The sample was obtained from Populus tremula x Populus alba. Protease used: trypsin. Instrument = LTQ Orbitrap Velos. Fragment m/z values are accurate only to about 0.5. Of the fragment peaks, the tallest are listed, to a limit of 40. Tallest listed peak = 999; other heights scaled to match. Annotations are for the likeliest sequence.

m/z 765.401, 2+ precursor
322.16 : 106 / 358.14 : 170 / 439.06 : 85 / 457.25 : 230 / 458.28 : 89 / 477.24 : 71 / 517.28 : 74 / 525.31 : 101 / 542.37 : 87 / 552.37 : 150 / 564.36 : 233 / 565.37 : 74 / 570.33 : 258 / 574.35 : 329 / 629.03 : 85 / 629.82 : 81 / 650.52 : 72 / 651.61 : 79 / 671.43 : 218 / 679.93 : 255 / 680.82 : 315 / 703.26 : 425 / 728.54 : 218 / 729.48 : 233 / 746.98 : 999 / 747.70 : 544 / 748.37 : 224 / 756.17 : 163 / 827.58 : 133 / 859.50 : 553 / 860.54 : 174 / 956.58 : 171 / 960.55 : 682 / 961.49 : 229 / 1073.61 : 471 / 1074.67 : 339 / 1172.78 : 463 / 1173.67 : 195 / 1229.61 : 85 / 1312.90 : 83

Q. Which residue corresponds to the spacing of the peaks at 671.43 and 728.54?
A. The observed gap, 57.11, agrees with the residue mass of glycine (G), 57.02.

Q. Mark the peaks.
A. 960.55 = y11 | 859.50 = y10 | 1073.61 = y12 | 1172.78 = y13 | 703.26 = y8 | 1074.67 = y12 isotope | 574.35 = y7 | 570.33 = b7 | 457.25 = b6 | 961.49 = y11 isotope | 671.43 = b8 | 728.54 = b9 | 1173.67 = y13 isotope | 860.54 = y10 isotope | 956.58 = b11 | 358.14 = b5 | 552.37 = b7-H2O | 827.58 = b10 | 458.28 = b6 isotope | 542.37 = a7 | 517.28 = y6

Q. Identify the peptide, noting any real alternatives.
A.
  SGGGVVITGVEGGGNAAK (99%)

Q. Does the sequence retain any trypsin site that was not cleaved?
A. The peptide contains none.

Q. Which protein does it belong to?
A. Rubredoxin-like domain-containing protein (POPTR_019G042600, B9IPX4, Populus trichocarpa), residues 106 to 123; number of other genes with the same peptide: 1.